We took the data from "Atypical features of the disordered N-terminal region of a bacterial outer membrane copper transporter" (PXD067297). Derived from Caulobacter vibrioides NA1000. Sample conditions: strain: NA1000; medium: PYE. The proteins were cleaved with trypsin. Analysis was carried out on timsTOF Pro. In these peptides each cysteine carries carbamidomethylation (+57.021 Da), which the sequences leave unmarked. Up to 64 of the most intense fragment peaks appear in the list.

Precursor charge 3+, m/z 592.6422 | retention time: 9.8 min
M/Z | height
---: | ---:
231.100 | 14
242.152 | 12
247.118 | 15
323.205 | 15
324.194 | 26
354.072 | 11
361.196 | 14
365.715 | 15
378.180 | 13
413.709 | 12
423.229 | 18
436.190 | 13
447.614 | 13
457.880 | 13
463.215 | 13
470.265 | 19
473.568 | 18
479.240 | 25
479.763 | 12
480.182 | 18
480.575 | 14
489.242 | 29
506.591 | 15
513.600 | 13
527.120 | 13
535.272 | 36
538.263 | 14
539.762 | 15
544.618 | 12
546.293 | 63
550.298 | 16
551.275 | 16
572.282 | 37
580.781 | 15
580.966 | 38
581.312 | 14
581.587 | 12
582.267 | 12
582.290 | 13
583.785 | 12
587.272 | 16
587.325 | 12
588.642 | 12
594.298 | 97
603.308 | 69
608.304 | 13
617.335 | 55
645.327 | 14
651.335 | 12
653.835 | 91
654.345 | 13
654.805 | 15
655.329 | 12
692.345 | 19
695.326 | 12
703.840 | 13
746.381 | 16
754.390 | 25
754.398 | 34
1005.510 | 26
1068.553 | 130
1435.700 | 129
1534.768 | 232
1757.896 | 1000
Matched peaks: 1534.768 y14 | 1068.553 y10 | 1435.700 y13 | 594.298 y11-H2O++ | 653.835 y12++ | 603.308 y11++ | 546.293 y4 | 617.335 y5 | 754.398 y6 | 324.194 b3-NH3 | 1005.510 b10-NH3 | 479.240 y13+++ | 470.265 b4 | 323.205 b3-H2O | 645.327 y12-NH3++ | 242.152 b2
Best hit: QIVETHGGTVHAENRK
How sure: confident, 99%
Next best: -
Chemical formula: C74H122N26O25
Mass error: -1.5 ppm
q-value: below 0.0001
Source protein: histidine kinase (chvG, A0A0H3C4S8)
Position in protein: 499-514
Order not fixed by the main ion series: Q1-I2, G7-V10, E13-K16